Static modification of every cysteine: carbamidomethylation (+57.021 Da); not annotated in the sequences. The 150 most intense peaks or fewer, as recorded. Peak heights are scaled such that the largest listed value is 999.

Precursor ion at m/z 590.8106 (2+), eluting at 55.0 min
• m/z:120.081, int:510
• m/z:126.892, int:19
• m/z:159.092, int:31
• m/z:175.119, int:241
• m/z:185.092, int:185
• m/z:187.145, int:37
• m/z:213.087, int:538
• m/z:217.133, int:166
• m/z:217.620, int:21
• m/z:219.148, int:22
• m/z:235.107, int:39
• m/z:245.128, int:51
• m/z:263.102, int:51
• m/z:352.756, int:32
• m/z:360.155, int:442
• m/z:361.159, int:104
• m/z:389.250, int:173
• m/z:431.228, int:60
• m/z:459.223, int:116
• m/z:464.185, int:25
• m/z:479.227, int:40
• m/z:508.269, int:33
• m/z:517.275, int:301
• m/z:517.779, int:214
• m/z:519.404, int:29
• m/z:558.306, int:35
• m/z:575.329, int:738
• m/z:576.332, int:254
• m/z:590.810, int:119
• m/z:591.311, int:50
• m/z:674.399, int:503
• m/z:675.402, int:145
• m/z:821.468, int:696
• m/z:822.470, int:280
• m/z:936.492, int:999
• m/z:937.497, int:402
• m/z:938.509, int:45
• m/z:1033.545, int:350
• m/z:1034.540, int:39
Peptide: FPDFVWTLR
Probability correct: 99%
Mods: none | Elemental formula: C59H81N13O13 | Calculated mass: 1179.6077 Da | Error: -0.9 ppm | Bond coverage: 7 of 8 | Observed mass: 1179.607 Da
Explained peaks: immonium F = 120.081 | immonium W = 159.092 | y1 = 175.119 | internal-PD-CO = 185.092 | internal-PD = 213.087 | a2 = 217.133 | internal-DF-CO = 235.107 | b2 = 245.128 | internal-DF = 263.102 | b3 = 360.155 | b3 iso1 = 361.159 | y3 = 389.250 | internal-PDFV = 459.223 | y8-H2O 2+ = 508.269 | y8 2+ = 517.275 | y8 2+ iso1 = 517.779 | y4-NH3 = 558.306 | y4 = 575.329 | y4 iso1 = 576.332 | precursor 2+ = 590.810 | precursor 2+ iso1 = 591.311 | y5 = 674.399 | y5 iso1 = 675.402 | y6 = 821.468 | y6 iso1 = 822.470 | y7 = 936.492 | y7 iso1 = 937.497 | y7 iso2 = 938.509 | y8 = 1033.545 | y8 iso1 = 1034.540

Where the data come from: Taxon: Homo sapiens. The technique used to fragment the peptides was HCD.